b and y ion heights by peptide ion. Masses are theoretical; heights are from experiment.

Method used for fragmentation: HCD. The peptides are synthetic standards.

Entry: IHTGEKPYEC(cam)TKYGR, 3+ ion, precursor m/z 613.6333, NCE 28
{251.15, 66} b2
{352.20, 10} b3
{392.69, 3} y6^2
{395.20, 5} y3
{523.30, 5} y4
{528.26, 5} b9^2
{538.26, 5} b5
{587.27, 14} y9^2
{624.35, 5} y5
{651.32, 12} y10^2
{744.35, 22} y12^2
{784.38, 7} y6
{794.87, 100} y13^2
{863.40, 5} y14^2
{1076.48, 3} y8
{1173.54, 20} y9

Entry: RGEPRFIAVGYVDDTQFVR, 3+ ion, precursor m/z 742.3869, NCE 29
{175.12, 47} y1
{214.13, 2} b2
{274.19, 14} y2
{298.67, 12} b5^2
{343.17, 58} b3
{372.20, 3} b6^2
{421.26, 14} y3
{428.74, 3} b7^2
{464.26, 10} b8^2
{513.80, 9} b9^2
{542.31, 4} b10^2
{549.31, 9} y4
{571.78, 9} y9^2
{596.33, 3} b5
{623.84, 15} b11^2
{649.82, 19} y11^2
{650.36, 81} y5
{673.37, 11} b12^2
{685.34, 5} y12^2
{730.89, 58} b13^2
{741.88, 46} y13^2
{765.39, 52} y6
{788.40, 92} b14^2
{838.92, 6} b15^2
{880.42, 100} y7
{902.95, 18} b16^2
{941.99, 69} y16^2
{976.49, 13} b17^2
{979.48, 81} y8
{1026.02, 9} b18^2
{1035.03, 12} y18^2
{1142.55, 30} y9
{1199.57, 97} y10
{1298.64, 23} y11
{1369.67, 9} y12
{1629.83, 4} y14

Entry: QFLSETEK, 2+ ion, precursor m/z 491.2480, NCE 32
{147.11, 35} y1
{276.13, 4} b2
{353.68, 8} y6^2
{377.20, 33} y3
{389.22, 3} b3
{506.25, 20} y4
{593.28, 100} y5
{706.36, 54} y6
{835.38, 3} b7
{853.43, 10} y7

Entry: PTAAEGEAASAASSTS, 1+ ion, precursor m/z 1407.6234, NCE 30
{199.11, 11} b2
{270.14, 27} b3
{341.18, 47} b4
{452.20, 16} y5
{470.22, 64} b5
{527.25, 18} b6
{610.27, 16} y7
{656.29, 87} b7
{681.30, 14} y8
{727.33, 100} b8
{798.36, 72} b9
{885.39, 38} b10
{956.43, 29} b11
{1027.47, 39} b12

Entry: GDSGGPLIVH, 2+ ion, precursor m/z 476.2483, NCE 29
{156.08, 41} y1
{173.06, 42} b2
{255.15, 53} y2
{260.09, 20} b3
{289.69, 69} y5^2
{317.11, 8} b4
{318.20, 36} y6^2
{346.71, 5} y7^2
{368.23, 29} y3
{374.13, 15} b5
{390.22, 39} y8^2
{447.74, 3} y9^2
{481.31, 13} y4
{578.37, 100} y5
{584.27, 2} b7
{635.39, 69} y6
{692.41, 66} y7
{697.35, 3} b8
{779.44, 53} y8